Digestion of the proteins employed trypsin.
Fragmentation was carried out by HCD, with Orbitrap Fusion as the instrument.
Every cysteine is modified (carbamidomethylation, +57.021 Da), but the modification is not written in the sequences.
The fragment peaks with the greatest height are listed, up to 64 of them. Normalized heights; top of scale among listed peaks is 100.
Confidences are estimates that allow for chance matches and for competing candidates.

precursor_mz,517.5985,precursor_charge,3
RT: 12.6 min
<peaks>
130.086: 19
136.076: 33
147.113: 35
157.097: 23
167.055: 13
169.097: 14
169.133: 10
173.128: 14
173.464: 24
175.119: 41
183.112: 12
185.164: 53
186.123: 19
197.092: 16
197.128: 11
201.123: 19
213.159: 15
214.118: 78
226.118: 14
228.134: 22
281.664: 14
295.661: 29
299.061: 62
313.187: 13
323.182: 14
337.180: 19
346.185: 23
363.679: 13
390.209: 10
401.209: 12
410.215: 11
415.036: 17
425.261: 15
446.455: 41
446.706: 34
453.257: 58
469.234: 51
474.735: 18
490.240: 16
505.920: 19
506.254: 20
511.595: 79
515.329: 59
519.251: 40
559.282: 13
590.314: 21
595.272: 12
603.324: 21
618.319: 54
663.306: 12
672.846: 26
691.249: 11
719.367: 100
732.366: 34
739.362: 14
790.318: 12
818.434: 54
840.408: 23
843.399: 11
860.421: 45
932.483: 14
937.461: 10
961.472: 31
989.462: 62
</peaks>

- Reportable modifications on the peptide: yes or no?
  None.

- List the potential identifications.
  - RAPQHTQEIWER (confidence 99%)

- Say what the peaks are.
  175.119 (y1); 295.661 (b5^2); 337.180 (b6-H2O^2); 346.185 (b6^2); 401.209 (b7-H2O^2); 410.215 (b7^2); 425.261 (a4); 453.257 (b4); 474.735 (b8^2); 490.240 (y3); 511.595 (precursor-H2O^3); 590.314 (b5); 603.324 (y4); 732.366 (y5); 843.399 (y6-NH3); 860.421 (y6); 961.472 (y7)

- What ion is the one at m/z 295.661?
  Ion b5^2 is the peak at m/z 295.661: the first 5 residues (RAPQH), charge 2+.